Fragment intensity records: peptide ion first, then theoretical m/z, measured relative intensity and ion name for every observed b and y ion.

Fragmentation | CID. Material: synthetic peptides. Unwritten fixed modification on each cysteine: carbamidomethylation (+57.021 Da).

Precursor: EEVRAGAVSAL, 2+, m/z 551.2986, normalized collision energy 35
203.139 <22> <y2>, 259.092 <7> <b2>, 290.171 <78> <y3>, 357.182 <3> <b7++>, 358.161 <4> <b3>, 389.239 <24> <y4>, 406.717 <8> <b8++>, 422.256 <3> <y9++>,
450.233 <20> <b9++>, 460.277 <5> <y5>, 485.751 <96> <b10++>, 486.777 <1> <y10++>, 514.262 <9> <b4>, 517.298 <7> <y6>, 585.299 <8> <b5>, 588.335 <7> <y7>,
642.321 <5> <b6>, 713.358 <22> <b7>, 744.436 <18> <y8>, 812.426 <100> <b8>, 843.505 <18> <y9>, 899.458 <30> <b9>, 970.495 <17> <b10>

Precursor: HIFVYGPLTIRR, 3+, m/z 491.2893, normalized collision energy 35
222.656 <11> <y3++>, 251.150 <12> <b2>, 398.219 <1> <b3>, 406.759 <2> <y7++>, 537.825 <6> <y9++>, 611.359 <100> <y10++>, 649.374 <2> <b11++>, 667.901 <22> <y11++>,
717.372 <1> <b6>

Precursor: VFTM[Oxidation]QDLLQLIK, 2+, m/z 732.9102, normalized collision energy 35
247.144 <3> <b2>, 260.197 <7> <y2>, 348.192 <3> <b3>, 373.281 <15> <y3>, 495.227 <3> <b4>, 501.340 <25> <y4>, 559.318 <10> <y9++>, 609.842 <100> <y10++>,
614.424 <17> <y5>, 623.286 <3> <b5>, 683.376 <19> <y11++>, 727.508 <2> <y6>, 842.535 <24> <y7>, 851.397 <7> <b7>, 964.481 <12> <b8>, 970.593 <36> <y8>,
1092.539 <14> <b9>, 1117.629 <14> <y9>, 1205.623 <12> <b10>, 1218.676 <20> <y10>, 1318.708 <20> <b11>

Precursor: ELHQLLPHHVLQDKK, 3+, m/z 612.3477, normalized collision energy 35
275.208 <56> <y2>, 380.193 <13> <b3>, 390.235 <3> <y3>, 434.256 <26> <y7++>, 484.769 <8> <b8++>, 502.785 <13> <y8++>, 508.251 <10> <b4>, 518.293 <5> <y4>,
551.312 <59> <y9++>, 553.299 <13> <b9++>, 602.833 <10> <b10++>, 607.854 <18> <y10++>, 621.336 <8> <b5>, 631.377 <23> <y5>, 659.375 <5> <b11++>, 664.396 <44> <y11++>,
723.404 <5> <b12++>, 728.425 <36> <y12++>, 730.446 <23> <y6>, 734.420 <18> <b6>, 780.918 <100> <b13++>, 796.955 <21> <y13++>, 831.472 <3> <b7>, 844.965 <38> <b14++>,
867.505 <10> <y7>, 968.531 <8> <b8>

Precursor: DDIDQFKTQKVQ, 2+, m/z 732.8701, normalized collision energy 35
231.061 <2> <b2>, 246.145 <4> <y2>, 344.145 <8> <b3>, 374.240 <6> <y3>, 439.758 <2> <y7++>, 459.172 <10> <b4>, 502.298 <4> <y4>, 503.788 <10> <y8++>,
561.301 <9> <y9++>, 587.231 <13> <b5>, 603.346 <15> <y5>, 610.301 <7> <b10++>, 617.843 <55> <y10++>, 659.836 <100> <b11++>, 675.357 <21> <y11++>, 862.394 <5> <b7>,
878.509 <15> <y7>, 963.442 <6> <b8>, 1006.568 <9> <y8>, 1091.500 <15> <b9>, 1121.595 <6> <y9>, 1219.595 <13> <b10>, 1318.664 <8> <b11>

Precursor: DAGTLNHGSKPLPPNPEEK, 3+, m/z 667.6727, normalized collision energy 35
244.093 <1> <b3>, 276.155 <7> <y2>, 345.140 <5> <b4>, 357.177 <2> <y6++>, 405.703 <57> <y7++>, 458.225 <16> <b5>, 491.241 <2> <b10++>, 502.251 <5> <y4>,
510.772 <14> <y9++>, 539.767 <6> <b11++>, 574.819 <3> <y10++>, 596.309 <30> <b12++>, 616.294 <1> <y5>, 618.335 <2> <y11++>, 644.836 <5> <b13++>, 646.846 <10> <y12++>,
709.326 <4> <b7>, 713.346 <16> <y6>, 715.375 <11> <y13++>, 750.384 <9> <b15++>, 766.348 <2> <b8>, 772.397 <25> <y14++>, 810.399 <100> <y7>, 828.939 <29> <y15++>,
853.380 <14> <b9>, 863.431 <39> <b17++>, 879.463 <8> <y16++>, 907.973 <45> <y17++>, 923.483 <4> <y8>, 927.953 <12> <b18++>, 981.475 <25> <b10>, 1020.536 <22> <y9>,
1191.612 <12> <b12>

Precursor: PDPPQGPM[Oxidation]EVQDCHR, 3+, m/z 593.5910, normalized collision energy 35
213.087 <6> <b2>, 407.193 <1> <b4>, 472.209 <1> <y3>, 535.251 <3> <b5>, 587.235 <16> <y4>, 622.761 <6> <y10++>, 715.294 <6> <y5>, 735.317 <13> <y12++>,
783.843 <100> <y13++>, 841.357 <3> <y14++>

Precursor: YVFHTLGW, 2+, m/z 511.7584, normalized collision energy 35
205.097 <24> <y1>, 262.119 <42> <y2>, 263.139 <30> <b2>, 375.203 <2> <y3>, 409.713 <1> <b7++>, 410.207 <2> <b3>, 430.227 <2> <y7++>, 476.250 <5> <y4>,
547.266 <6> <b4>, 613.309 <6> <y5>, 648.314 <6> <b5>, 760.378 <100> <y6>, 761.398 <88> <b6>, 818.420 <43> <b7>, 859.446 <5> <y7>

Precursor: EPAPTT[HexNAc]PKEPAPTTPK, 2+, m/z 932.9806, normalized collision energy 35
345.213 <2> <y3>, 533.301 <3> <y10++>, 543.314 <24> <y5>, 614.351 <1> <y6>, 626.309 <1> <b10++>, 685.364 <5> <y11++>, 710.354 <3> <b12++>, 711.404 <39> <y7>,
784.414 <82> <y13++>, 800.367 <52> <b6>, 811.401 <3> <b14++>, 819.933 <41> <y14++>, 840.446 <10> <y8>, 859.928 <2> <b15++>, 868.459 <100> <y15++>, 897.420 <9> <b7>,
1065.594 <56> <y10>, 1154.558 <6> <b9>, 1322.647 <5> <b11>, 1369.721 <4> <y11>, 1419.700 <8> <b12>, 1470.769 <1> <y12>, 1567.821 <6> <y13>, 1621.796 <3> <b14>,
1638.859 <2> <y14>

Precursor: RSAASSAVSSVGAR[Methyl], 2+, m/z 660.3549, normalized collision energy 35
189.135 <8> <y1>, 244.140 <8> <b2>, 260.172 <1> <y2>, 315.178 <3> <b3>, 316.162 <6> <b7++>, 317.193 <7> <y3>, 365.696 <13> <b8++>, 380.719 <1> <y8++>,
386.215 <6> <b4>, 409.212 <5> <b9++>, 416.262 <10> <y4>, 452.728 <2> <b10++>, 473.247 <7> <b5>, 502.262 <4> <b11++>, 503.294 <11> <y5>, 530.773 <5> <b12++>,
538.788 <2> <y12++>, 560.279 <18> <b6>, 582.304 <4> <y13++>, 590.326 <28> <y6>, 631.316 <34> <b7>, 689.394 <20> <y7>, 730.384 <40> <b8>, 760.431 <23> <y8>,
817.416 <16> <b9>, 847.463 <15> <y9>, 904.448 <24> <b10>, 934.495 <25> <y10>, 1003.517 <43> <b11>, 1005.532 <18> <y11>, 1060.538 <26> <b12>, 1076.569 <38> <y12>,
1131.575 <100> <b13>, 1163.601 <65> <y13>

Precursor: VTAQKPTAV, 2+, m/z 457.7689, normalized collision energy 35
189.123 <5> <y2>, 201.123 <37> <b2>, 272.160 <2> <b3>, 357.711 <31> <y7++>, 387.224 <15> <y4>, 399.229 <42> <b8++>, 400.219 <19> <b4>, 408.235 <24> <y8++>,
515.319 <23> <y5>, 528.314 <10> <b5>, 625.367 <2> <b6>, 643.377 <19> <y6>, 714.414 <100> <y7>, 726.414 <8> <b7>, 797.452 <26> <b8>, 815.462 <11> <y8>

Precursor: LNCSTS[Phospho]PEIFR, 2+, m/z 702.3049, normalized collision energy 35
228.134 <13> <b2>, 322.187 <78> <y2>, 388.165 <39> <b3>, 414.686 <2> <y6++>, 435.271 <20> <y3>, 465.210 <2> <y7++>, 475.197 <8> <b4>, 564.314 <5> <y4>,
576.245 <10> <b5>, 588.741 <96> <y9++>, 645.763 <36> <y10++>, 661.367 <100> <y5>, 743.243 <1> <b6>, 828.365 <33> <y6>, 929.413 <30> <y7>, 969.338 <6> <b8>,
1016.445 <45> <y8>, 1082.422 <11> <b9>, 1176.475 <18> <y9>, 1229.491 <4> <b10>

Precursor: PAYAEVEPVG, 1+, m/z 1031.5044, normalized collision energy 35
332.160 <3> <b3>, 403.198 <3> <b4>, 532.240 <19> <b5>, 631.309 <25> <b6>, 700.351 <1> <y7>, 760.351 <100> <b7>, 857.404 <6> <b8>, 863.415 <1> <y8>,
956.472 <28> <b9>